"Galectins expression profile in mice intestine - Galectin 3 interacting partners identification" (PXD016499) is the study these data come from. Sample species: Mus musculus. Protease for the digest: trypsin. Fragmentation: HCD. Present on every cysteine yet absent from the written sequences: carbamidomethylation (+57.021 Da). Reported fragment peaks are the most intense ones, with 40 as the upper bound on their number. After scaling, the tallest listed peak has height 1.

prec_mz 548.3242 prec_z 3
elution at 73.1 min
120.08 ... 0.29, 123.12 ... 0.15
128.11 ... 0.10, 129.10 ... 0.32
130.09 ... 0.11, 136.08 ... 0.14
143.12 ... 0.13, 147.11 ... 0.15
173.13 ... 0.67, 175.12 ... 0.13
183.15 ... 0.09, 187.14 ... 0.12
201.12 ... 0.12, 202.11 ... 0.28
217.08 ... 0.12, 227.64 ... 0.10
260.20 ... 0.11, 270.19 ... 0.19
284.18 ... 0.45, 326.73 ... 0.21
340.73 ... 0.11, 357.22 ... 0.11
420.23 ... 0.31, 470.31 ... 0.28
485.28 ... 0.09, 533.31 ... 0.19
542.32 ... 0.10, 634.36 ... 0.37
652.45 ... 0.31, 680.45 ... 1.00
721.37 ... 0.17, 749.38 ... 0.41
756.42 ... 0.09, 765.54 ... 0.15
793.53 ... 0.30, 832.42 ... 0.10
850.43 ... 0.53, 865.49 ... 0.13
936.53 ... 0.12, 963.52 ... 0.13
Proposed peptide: VTRLPLLTDTLCLK (confident, 99%)
Mods: only the fixed ones | Elemental formula: C73H131N19O21S | Matched intensity: 75% | Bonds covered: 12 of 13 | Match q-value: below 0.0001 | Order not fixed by the main ion series: V1-T2
Ions assigned:
y1: 147.11
y2: 260.20
y3: 420.23
y4: 533.31
y5: 634.36
y6: 749.38
y7: 850.43
y8: 963.52
b2: 201.12
b3: 357.22
b4: 470.31
b5++: 284.18
b6: 680.45
b6++: 340.73
b7: 793.53
y1-H2O: 129.10
y1-NH3: 130.09
y3-NH3++: 202.11
y7-H2O: 832.42
a2: 173.13
a6: 652.45
a7: 765.54
precursor-H2O+++: 542.32
int TD: 217.08